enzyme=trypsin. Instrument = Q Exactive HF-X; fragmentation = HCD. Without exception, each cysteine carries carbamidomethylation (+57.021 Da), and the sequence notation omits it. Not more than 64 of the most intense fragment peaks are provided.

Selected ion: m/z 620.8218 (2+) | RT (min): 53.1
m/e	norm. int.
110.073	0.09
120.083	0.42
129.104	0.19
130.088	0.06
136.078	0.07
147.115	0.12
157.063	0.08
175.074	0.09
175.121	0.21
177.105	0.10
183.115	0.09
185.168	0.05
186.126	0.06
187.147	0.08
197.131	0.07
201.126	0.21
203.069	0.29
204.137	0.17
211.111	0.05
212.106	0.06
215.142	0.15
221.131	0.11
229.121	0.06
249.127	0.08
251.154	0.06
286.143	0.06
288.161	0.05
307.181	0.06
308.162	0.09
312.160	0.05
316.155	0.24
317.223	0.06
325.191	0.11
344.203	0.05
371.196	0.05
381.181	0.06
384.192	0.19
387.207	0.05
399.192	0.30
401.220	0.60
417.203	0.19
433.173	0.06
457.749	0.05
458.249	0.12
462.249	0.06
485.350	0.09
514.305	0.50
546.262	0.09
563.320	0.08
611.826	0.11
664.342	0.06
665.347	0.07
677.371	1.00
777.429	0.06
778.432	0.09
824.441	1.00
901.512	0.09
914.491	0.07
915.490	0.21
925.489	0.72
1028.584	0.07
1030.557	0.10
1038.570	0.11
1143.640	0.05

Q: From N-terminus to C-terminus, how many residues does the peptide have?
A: Peptide length = 10 residues.

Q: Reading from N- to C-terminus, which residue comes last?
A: That is arginine (R).

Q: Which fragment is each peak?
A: 120.083 -> imm F | 136.078 -> imm Y | 175.074 -> a2 | 175.121 -> y1 | 187.147 -> internal LT-28 | 197.131 -> internal LT-18 | 201.126 -> internal DL-28 | 203.069 -> b2 | 215.142 -> internal LT | 221.131 -> internal TF-28 | 229.121 -> internal DL | 249.127 -> internal TF | 288.161 -> a3 | 316.155 -> b3 | 384.192 -> y3-17 | 399.192 -> b4-18 | 401.220 -> y3 | 417.203 -> b4 | 514.305 -> y4 | 546.262 -> b5-18 | 677.371 -> y5 | 824.441 -> y6 | 925.489 -> y7 | 1038.570 -> y8

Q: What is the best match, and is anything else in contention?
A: SDLTFYLPER (confident, 99%)

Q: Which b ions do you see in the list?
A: b2, b3 and b4.

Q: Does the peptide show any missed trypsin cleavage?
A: None were missed.

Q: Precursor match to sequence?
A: A theoretical m/z of 620.8141 puts the error at +12.5 ppm.